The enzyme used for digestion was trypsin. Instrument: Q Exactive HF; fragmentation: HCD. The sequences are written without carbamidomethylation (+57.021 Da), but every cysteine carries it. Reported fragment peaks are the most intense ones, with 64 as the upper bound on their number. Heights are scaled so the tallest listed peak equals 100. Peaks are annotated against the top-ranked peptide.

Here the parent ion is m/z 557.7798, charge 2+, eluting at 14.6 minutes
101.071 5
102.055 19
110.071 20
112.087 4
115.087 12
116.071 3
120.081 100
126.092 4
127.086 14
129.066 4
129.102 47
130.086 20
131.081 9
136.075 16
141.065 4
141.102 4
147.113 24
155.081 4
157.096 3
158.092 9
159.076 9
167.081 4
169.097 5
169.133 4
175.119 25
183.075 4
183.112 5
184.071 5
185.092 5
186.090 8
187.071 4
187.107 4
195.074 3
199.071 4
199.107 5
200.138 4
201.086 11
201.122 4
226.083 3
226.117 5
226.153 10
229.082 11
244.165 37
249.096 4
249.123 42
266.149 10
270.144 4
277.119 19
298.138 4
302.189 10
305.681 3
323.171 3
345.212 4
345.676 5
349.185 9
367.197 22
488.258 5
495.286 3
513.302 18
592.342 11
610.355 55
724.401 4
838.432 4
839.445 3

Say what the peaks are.
y1 = 147.11 | y2 = 244.17 | y3 = 345.21 | y5 = 513.30 | y6 = 610.36 | y6++ = 305.68 | y7 = 724.40 | y8 = 838.43 | b2 = 277.12 | y1-H2O = 129.10 | y1-NH3 = 130.09 | y2-H2O = 226.15 | y5-H2O = 495.29 | y6-H2O = 592.34 | a2 = 249.12 | int(PA-CO) = 141.10 | int(PA) = 169.10 | int(TP) = 199.11 | int(PPA) = 266.15 | int(PAT) = 270.14 | int(PPAT) = 367.20 | imm. E = 102.06 | imm. F = 120.08

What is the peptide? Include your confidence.
1. FENNPPATPK: near certain

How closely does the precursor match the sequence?
Error in ppm: -0.4 (calculated m/z 557.7800).